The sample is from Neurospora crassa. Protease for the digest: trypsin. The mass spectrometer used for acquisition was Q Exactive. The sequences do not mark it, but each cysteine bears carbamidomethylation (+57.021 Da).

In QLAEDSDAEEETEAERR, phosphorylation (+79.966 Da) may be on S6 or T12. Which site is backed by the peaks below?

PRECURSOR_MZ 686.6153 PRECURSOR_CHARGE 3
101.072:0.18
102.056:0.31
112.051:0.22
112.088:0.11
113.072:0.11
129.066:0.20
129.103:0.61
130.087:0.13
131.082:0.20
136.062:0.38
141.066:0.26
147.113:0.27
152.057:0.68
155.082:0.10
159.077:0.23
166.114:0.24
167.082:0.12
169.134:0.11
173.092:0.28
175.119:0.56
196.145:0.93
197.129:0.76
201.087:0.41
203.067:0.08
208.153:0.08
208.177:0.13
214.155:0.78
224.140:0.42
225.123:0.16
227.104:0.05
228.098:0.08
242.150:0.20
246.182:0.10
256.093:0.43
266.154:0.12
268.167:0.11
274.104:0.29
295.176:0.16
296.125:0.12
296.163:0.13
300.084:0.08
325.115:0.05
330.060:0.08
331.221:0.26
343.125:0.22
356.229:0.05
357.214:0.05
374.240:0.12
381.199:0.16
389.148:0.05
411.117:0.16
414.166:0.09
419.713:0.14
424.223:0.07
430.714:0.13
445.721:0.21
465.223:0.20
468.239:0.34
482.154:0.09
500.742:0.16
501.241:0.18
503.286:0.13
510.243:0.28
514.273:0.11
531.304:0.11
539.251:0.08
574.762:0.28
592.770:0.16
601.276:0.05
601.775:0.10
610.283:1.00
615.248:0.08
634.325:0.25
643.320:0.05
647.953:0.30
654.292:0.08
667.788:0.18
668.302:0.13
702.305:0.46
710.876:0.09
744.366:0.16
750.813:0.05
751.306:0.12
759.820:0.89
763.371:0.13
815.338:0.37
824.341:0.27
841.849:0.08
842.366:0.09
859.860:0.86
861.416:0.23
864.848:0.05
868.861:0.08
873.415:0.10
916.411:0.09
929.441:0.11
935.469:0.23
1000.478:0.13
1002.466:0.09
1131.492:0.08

The position is S6, as in QLAEDS[+79.9663]DAEEETEAERR. A modification at S6 accounts for y8++ at 510.243, y9++ at 574.762 and y10++ at 610.283, whereas one at T12 does not.

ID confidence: 99%
Fragment matches: 101.072 (a1+), 102.056 (imm. E), 112.088 (imm. R-NH3), 166.114 (y2++), 173.092 (internal AE-CO), 175.119 (y1+), 201.087 (internal AE), 214.155 (a2+), 224.140 (b2-H2O+), 225.123 (b2-NH3+), 242.150 (b2+), 266.154 (y4++), 295.176 (b3-H2O+), 296.163 (b3-NH3+), 331.221 (y2+), 381.199 (y6++), 424.223 (b4-H2O+), 445.721 (y7++), 501.241 (y8-H2O++), 510.243 (y8++), 514.273 (y4-NH3+), 531.304 (y4+), 539.251 (b5-H2O+), 574.762 (y9++), 601.276 (y10-H2O++), 601.775 (y10-NH3++), 610.283 (y10++), 643.320 (y5-NH3+), 702.305 (y12-H3PO4++), 744.366 (y6-NH3+), 759.820 (y13-H3PO4++), 824.341 (y14-H3PO4++), 859.860 (y15-H3PO4++), 873.415 (y7-NH3+), 916.411 (y16-H3PO4++), 1131.492 (y9-NH3+)